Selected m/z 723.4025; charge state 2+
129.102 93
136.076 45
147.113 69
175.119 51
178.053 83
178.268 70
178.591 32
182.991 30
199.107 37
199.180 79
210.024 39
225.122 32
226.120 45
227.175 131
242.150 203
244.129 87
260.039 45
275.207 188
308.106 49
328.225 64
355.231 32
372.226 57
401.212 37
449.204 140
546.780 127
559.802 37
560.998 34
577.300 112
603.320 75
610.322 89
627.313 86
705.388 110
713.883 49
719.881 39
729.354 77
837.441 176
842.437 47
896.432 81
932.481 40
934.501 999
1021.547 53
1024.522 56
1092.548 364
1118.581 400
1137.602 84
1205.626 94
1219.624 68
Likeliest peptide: LLTPSPPLPEPER, probability 0.99
Chemical formula: C66H108N16O20 | Monoisotopic mass: 1444.7926 Da | Error: -1.5 ppm | Backbone bonds with an ion: 8 of 12 | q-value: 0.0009 | Protein: Proline-rich protein 11 (Prr11, Q8BHE0) | Organism: Mus musculus | Stretches of unproven order: P7-L8, P9-E10, P11-E12
Peaks accounted for:
* 175.119 = y1
* 401.212 = y3
* 627.313 = y5
* 837.441 = y7
* 934.501 = y8
* 1021.547 = y9
* 1118.581 = y10
* 559.802 = y10++
* 1219.624 = y11
* 610.322 = y11++
* 227.175 = b2
* 328.225 = b3
* 199.180 = a2
* 199.107 = int TP

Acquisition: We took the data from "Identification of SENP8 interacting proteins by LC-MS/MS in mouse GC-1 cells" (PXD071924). Species: Mus musculus. Anti-Flag immunoprecipitation from transfected GC-1 cell lysates, SDS-PAGE, in-gel reduction, alkylation and tryptic digestion, C18 StageTip cleanup; nanoLC (Easy-nLC 1200) on Orbitrap Fusion Lumos, data-dependent HCD, label-free quantification. Sample details: strain: GC-1 spermatogonial cell line; material: cell lysate; genotype: Flag-SENP8 overexpression; extract: anti-Flag immunoprecipitation, in-gel digest. The peptides come from proteins digested with trypsin. MS/MS acquired on Orbitrap Fusion Lumos. Where isotope peaks gave a fragment's charge, it was converted to its singly charged m/z.